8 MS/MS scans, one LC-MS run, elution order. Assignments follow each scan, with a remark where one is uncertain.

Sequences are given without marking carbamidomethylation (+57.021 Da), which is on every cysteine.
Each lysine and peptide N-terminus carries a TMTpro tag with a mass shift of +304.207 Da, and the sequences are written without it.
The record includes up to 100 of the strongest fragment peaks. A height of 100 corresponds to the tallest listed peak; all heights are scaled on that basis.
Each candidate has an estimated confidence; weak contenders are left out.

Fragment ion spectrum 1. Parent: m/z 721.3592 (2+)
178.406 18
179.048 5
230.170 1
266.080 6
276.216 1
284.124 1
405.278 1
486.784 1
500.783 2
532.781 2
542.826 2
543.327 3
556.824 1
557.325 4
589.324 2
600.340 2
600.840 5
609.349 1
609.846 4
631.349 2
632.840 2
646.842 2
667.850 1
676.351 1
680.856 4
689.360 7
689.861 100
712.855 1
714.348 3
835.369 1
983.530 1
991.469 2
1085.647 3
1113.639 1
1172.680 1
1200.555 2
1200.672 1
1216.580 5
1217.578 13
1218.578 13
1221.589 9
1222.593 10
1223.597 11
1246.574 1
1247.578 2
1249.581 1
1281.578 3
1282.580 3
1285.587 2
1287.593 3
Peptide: M[Oxidation]RPGEATLSC (low)
Assignments: y1 +C = 179.048, y2 +S = 266.080, precursor-64^2 = 689.360, precursor-17^2 = 712.855

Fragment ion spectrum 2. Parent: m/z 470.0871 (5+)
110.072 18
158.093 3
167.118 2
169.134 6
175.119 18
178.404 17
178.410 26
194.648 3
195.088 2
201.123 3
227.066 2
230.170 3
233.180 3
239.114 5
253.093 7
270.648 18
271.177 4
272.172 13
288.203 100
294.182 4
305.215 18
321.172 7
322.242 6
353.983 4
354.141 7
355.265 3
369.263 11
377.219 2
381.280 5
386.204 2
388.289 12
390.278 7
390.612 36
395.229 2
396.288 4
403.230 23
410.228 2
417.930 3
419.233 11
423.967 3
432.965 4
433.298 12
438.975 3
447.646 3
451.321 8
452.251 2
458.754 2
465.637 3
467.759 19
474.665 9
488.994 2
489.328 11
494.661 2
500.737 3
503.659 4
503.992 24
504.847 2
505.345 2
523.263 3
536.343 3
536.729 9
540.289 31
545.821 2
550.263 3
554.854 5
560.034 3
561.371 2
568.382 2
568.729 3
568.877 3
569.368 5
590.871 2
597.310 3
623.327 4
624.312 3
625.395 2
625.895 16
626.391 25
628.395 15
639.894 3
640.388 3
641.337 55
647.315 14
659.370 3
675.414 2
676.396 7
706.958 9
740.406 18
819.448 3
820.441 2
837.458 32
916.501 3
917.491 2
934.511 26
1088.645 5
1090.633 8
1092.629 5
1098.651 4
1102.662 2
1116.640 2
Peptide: KKQDPPVTHDLR (high)
Formula: C86[13C]21H179N23[15N]6O28; Precursor mass error: -0.4 ppm; Residues the ladder does not order: none
Assignments: y1 +R = 175.119, y2 +L = 288.203, y3 +D = 403.230, y4 +H = 540.289, y4^2 = 270.648, y5 +T = 641.337, y5^2 = 321.172, y6 +V = 740.406, y7 +P = 837.458, y7^2 = 419.233, y8 +P = 934.511, y8^2 = 467.759, b1^2 +K = 369.263, b2^3 +K = 390.612, b3^3 +Q = 433.298, b4^2 +D = 706.958, b5^3 +P = 503.992, b6^3 +P = 536.343, b7^3 +V = 569.368, y1-17 = 158.093, y2-17 = 271.177, y3-17 = 386.204, y4-17 = 523.263, y5-18 = 623.327, y5-17 = 624.312, y7-18 = 819.448, y7-18^2 = 410.228, y8-18 = 916.501, y8-17 = 917.491, y8-18^2 = 458.754, internal VT = 201.123, internal TH = 239.114, internal HD = 253.093, internal PPV = 294.182, internal THD = 354.141, internal PPVT = 395.229, internal PVTHD = 550.263, internal KQ = 561.371, internal PPVTHD = 647.315, internal KQD = 676.396, imm H = 110.072, cleaved tag = 305.215

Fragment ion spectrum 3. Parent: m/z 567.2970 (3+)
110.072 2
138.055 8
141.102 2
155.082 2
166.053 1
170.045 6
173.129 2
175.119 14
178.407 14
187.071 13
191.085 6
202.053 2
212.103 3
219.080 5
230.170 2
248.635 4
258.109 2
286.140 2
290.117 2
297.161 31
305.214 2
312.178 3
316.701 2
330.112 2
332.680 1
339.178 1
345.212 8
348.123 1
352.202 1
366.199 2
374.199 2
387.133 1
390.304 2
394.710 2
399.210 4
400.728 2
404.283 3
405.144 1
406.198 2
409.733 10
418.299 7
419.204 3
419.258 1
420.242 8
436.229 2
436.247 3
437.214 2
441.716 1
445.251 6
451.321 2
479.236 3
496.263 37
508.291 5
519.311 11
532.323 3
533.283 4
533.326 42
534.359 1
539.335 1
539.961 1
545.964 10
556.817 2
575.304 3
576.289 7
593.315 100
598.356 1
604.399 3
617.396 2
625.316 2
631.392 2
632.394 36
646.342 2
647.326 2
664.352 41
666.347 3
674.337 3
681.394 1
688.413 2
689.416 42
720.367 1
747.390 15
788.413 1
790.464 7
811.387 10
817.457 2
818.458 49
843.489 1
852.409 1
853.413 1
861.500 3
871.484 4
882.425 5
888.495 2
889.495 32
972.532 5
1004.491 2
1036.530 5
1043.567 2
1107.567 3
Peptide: LDVGEAM[Oxidation]APPSHR (high)
Formula: C66[13C]7H119N19[15N]2O23S; Precursor mass error: +0.5 ppm; Residues the ladder does not order: none
Assignments: y1 +R = 175.119, y2 +H = 312.178, y3 +S = 399.210, y4 +P = 496.263, y4^2 = 248.635, y5 +P = 593.315, y5^2 = 297.161, y6 +A = 664.352, y6^2 = 332.680, y7 +M[Oxidation] = 811.387, y7^2 = 406.198, y8 +A = 882.425, y8^2 = 441.716, b1 +L = 418.299, b2 +D = 533.326, b3 +V = 632.394, b4 +G = 689.416, b5 +E = 818.458, b6 +A = 889.495, b7 +M[Oxidation] = 1036.530, b8 +A = 1107.567, y4-17 = 479.236, y5-18 = 575.304, y5-17 = 576.289, y6-18 = 646.342, y6-17 = 647.326, y7-64 = 747.390, y7-64^2 = 374.199, y10-64 = 1004.491, b6-18 = 871.484, b7-64 = 972.532, b8-64 = 1043.567, a1 = 390.304, a3 = 604.399, a5 = 790.464, a6 = 861.500, precursor-64^3 = 545.964, internal GE = 187.071, internal AM[Oxidation]-28 = 191.085, internal AM[Oxidation] = 219.080, internal GEA = 258.109, internal VGE = 286.140, internal AM[Oxidation]A = 290.117, internal EAM[Oxidation]-18 = 330.112, internal EAM[Oxidation] = 348.123, internal GEAM[Oxidation] = 405.144, internal PPSH = 419.204, imm H = 110.072, cleaved tag = 305.214

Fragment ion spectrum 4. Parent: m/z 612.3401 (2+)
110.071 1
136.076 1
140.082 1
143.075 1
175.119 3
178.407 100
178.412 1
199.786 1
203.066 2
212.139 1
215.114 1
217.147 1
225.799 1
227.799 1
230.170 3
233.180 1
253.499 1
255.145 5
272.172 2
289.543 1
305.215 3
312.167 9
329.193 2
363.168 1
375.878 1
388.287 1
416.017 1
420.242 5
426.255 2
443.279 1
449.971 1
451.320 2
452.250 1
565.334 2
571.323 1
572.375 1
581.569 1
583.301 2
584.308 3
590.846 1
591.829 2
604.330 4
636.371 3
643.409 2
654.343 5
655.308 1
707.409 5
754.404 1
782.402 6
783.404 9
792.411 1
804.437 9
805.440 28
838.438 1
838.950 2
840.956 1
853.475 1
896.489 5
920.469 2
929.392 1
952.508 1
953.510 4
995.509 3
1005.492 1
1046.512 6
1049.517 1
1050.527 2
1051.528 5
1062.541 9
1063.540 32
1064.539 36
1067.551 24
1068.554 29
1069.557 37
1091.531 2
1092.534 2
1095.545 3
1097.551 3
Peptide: DYAQLGPR (fairly high)
Formula: C48[13C]7H87N13[15N]2O16; Precursor mass error: +2.1 ppm; Residues the ladder does not order: none
Assignments: y1 +R = 175.119, y2 +P = 272.172, y3 +G = 329.193, y7 = 804.437, b1 +D = 420.242, b2 +Y = 583.301, b3 +A = 654.343, b4 +Q = 782.402, b6 +LG = 952.508, y2-17 = 255.145, y3-17 = 312.167, a4 = 754.404, imm Y = 136.076, cleaved tag = 305.215

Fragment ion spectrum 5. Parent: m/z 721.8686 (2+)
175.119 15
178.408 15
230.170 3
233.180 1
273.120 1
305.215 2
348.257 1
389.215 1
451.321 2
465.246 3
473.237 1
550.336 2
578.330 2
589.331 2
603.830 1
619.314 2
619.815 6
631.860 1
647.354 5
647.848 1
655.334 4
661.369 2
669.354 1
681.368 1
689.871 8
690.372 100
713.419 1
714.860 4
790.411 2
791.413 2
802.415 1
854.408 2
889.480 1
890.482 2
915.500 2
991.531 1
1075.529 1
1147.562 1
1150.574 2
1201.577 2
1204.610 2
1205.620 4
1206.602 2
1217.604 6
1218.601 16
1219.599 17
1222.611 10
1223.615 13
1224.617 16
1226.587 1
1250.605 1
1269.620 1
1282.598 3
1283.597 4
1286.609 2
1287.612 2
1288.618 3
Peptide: CLM[Oxidation]EVTVDR (fairly high)
Formula: C53[13C]7H104N14[15N]2O20S2; Precursor mass error: -0.2 ppm; Residues the ladder does not order: M3-E4, V5-T6, V7-D8
Assignments: y1 +R = 175.119, y3 +VD = 389.215, y5 +VT = 589.331, b1 +C = 465.246, b2 +L = 578.330, b4 +M[Oxidation]E = 854.408, y2-17 = 273.120, y4-17 = 473.237, b3-64 = 661.369, b4-64 = 790.411, b5-64 = 889.480, b8-18 = 1250.605, a2 = 550.336, precursor-64^2 = 689.871, cleaved tag = 305.215

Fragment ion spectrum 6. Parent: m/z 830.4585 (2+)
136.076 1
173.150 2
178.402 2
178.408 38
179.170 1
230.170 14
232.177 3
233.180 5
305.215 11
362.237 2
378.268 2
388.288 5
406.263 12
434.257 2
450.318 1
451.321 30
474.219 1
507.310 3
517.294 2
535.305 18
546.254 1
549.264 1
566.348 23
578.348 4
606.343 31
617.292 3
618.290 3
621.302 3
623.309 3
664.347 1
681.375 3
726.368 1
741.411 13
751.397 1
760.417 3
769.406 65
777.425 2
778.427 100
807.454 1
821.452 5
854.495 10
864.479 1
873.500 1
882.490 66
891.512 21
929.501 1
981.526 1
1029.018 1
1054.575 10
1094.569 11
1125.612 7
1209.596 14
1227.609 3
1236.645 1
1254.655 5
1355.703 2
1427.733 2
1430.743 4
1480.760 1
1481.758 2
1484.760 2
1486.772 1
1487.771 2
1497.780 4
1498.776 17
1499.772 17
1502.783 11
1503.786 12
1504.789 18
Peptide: TEAYLPDDK (high)
Formula: C62[13C]14H120N12[15N]4O24; Precursor mass error: +0.7 ppm; Residues the ladder does not order: none
Assignments: y1 +K = 451.321, y2 +D = 566.348, y3 +D = 681.375, y4 +P = 778.427, y5 +L = 891.512, y6 +Y = 1054.575, y7 +A = 1125.612, y8 +E = 1254.655, b1 +T = 406.263, b2 +E = 535.305, b3 +A = 606.343, b4 +Y = 769.406, b5 +L = 882.490, b7 +PD = 1094.569, b8 +D = 1209.596, y3-17 = 664.347, y4-18 = 760.417, y5-18 = 873.500, y8-18 = 1236.645, b2-18 = 517.294, b4-18 = 751.397, b5-18 = 864.479, a1 = 378.268, a2 = 507.310, a3 = 578.348, a4 = 741.411, a5 = 854.495, precursor-18^2 = 821.452, imm Y = 136.076, cleaved tag = 305.215

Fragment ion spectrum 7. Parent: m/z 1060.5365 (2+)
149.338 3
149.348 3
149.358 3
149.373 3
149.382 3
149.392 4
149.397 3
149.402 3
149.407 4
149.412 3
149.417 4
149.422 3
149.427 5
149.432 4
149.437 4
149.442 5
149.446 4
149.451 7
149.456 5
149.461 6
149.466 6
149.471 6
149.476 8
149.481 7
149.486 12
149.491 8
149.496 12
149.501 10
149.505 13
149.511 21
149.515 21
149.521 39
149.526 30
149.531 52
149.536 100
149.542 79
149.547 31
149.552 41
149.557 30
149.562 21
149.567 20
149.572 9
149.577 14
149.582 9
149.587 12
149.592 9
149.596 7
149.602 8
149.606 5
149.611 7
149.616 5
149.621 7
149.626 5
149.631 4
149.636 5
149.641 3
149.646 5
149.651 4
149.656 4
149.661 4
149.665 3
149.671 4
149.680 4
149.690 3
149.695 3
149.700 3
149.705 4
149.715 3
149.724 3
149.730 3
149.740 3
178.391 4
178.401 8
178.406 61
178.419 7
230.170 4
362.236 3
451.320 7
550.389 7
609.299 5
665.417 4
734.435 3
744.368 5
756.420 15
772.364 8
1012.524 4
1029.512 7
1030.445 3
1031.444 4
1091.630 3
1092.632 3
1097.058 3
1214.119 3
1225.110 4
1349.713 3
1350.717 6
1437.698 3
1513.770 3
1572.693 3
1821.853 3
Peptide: GSCYPCPETVDVK (fairly high)
Formula: C79[13C]14H148N18[15N]4O29S2; Precursor mass error: +0.4 ppm; Residues the ladder does not order: S2-C3, P5-C6, P7-V10
Assignments: y1 +K = 451.320, y2 +V = 550.389, y3 +D = 665.417, y7 = 1091.630, b1 +G = 362.236, b3 +SC = 609.299, b4 +Y = 772.364, a4 = 744.368, y7 M+1 = 1092.632

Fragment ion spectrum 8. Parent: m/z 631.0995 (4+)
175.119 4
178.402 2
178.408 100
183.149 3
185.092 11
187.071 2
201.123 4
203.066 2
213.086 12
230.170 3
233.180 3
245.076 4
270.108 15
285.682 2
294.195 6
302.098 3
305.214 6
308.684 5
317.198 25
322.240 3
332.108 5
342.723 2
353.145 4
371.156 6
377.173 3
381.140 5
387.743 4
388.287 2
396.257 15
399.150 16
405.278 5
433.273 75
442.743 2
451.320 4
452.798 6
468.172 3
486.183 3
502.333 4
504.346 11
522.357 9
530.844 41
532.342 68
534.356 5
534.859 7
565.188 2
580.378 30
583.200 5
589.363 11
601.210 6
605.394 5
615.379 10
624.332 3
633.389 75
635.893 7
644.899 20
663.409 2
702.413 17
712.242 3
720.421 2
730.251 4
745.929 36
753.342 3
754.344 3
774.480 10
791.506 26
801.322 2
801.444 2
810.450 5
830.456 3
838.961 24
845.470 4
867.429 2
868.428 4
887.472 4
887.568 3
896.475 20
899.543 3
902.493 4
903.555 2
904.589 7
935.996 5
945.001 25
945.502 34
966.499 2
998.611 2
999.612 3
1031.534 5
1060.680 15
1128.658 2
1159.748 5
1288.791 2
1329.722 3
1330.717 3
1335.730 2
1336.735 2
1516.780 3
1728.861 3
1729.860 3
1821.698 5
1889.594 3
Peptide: QVTPDGESDEVGVIPSKR (high)
Formula: C96[13C]14H183N25[15N]4O37; Precursor mass error: +0.3 ppm; Residues the ladder does not order: P15-K17
Assignments: y1 +R = 175.119, y4 +PSK = 791.506, y4^2 = 396.257, y5 +I = 904.589, y5^2 = 452.798, y6^2 +V = 502.333, y7 +G = 1060.680, y7^2 = 530.844, y8 +V = 1159.748, y8^2 = 580.378, y9 +E = 1288.791, y9^2 = 644.899, y10^2 +D = 702.413, y11^2 +S = 745.929, y12^2 +E = 810.450, y13^2 +G = 838.961, y14^2 +D = 896.475, y15^2 +P = 945.001, b1 +Q = 433.273, b2 +V = 532.342, b3 +T = 633.389, b5 +PD = 845.470, b6 +G = 902.493, b7 +E = 1031.534, y4-17 = 774.480, y4-17^2 = 387.743, y5-17 = 887.568, y9-18^2 = 635.893, y12-18^2 = 801.444, y14-18^2 = 887.472, y15-18^2 = 935.996, b3-18 = 615.379, a1 = 405.278, a2 = 504.346, a3 = 605.394, internal PS = 185.092, internal GE = 187.071, internal VT = 201.123, internal SD = 203.066, internal PD = 213.086, internal DE = 245.076, internal PDG = 270.108, internal DGE = 302.098, internal ESD = 332.108, internal TPDG = 371.156, internal PDGE = 399.150, internal PDGES = 486.183, internal PDGESD = 601.210, cleaved tag = 305.214, y15^2 M+1 = 945.502

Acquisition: Source species: Homo sapiens. enzyme=trypsin. These are HCD spectra acquired on Orbitrap Fusion Lumos.